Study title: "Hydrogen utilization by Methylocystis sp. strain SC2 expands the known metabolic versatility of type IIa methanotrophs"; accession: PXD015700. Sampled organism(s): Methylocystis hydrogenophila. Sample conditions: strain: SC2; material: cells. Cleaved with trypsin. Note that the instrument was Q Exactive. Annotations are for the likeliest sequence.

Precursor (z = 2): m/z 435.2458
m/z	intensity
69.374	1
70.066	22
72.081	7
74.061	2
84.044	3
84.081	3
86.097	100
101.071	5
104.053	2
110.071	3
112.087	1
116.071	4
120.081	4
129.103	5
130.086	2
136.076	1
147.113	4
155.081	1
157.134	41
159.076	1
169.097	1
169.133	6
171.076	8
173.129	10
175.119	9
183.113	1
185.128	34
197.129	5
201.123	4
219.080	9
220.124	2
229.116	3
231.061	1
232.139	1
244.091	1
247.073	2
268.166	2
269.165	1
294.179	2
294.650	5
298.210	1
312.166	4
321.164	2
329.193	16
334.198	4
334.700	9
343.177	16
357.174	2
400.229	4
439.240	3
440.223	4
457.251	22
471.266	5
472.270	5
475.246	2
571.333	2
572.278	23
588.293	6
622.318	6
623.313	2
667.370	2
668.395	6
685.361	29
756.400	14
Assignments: imm P (70.066) | imm Q-NH3 (84.044) | imm L/I (86.097) | imm Q (101.071) | imm R-NH3 (112.087) | internal PG (155.081) | a2 (157.134) | y1 (175.119) | b2 (185.128) | internal LD-CO (201.123) | internal LD (229.116) | y2 (232.139) | internal DQ (244.091) | b3 (298.210) | y3-NH3 (312.166) | y3 (329.193) | internal LDQ (357.174) | y4-H2O (439.240) | y4-NH3 (440.223) | y4 (457.251) | y5 (572.278) | y6 (685.361) | y7 (756.400)
What it could be:
1. LALDQPGR 99%
Calculated mass: 868.4767 Da; Mass error: +0.4 ppm; Share of listed intensity explained: 68%